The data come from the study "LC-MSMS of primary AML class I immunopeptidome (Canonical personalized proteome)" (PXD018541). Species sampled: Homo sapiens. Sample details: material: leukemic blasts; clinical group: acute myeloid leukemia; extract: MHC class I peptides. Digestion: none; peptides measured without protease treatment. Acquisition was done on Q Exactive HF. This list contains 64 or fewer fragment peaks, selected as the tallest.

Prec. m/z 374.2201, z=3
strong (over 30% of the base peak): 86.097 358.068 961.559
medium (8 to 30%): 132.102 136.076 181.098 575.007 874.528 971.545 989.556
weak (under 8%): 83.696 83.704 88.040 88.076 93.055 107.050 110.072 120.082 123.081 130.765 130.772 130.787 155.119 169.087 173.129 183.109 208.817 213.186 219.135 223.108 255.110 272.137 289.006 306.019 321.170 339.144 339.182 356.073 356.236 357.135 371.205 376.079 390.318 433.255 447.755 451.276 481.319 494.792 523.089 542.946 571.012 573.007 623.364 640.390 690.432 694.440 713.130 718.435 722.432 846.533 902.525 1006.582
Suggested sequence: DRVLRVYSI (confidence 99%)
Formula: C50H85N15O14 | Bond coverage: 5 of 8 | Protein match: Chromatin assembly factor 1 subunit B (CHAF1B, Q13112) | Organism: Homo sapiens | Precursor neutral mass: 1119.638 Da
Ions assigned: 86.097 [immonium L/I] | 88.040 [a1] | 132.102 [y1] | 136.076 [immonium Y] | 219.135 [y2] | 255.110 [b2-NH3] | 272.137 [b2] | 371.205 [b3] | 623.364 [b5-NH3] | 640.390 [b5] | 722.432 [b6-NH3] | 874.528 [a7] | 902.525 [b7] | 961.559 [a8] | 971.545 [b8-H2O] | 989.556 [b8]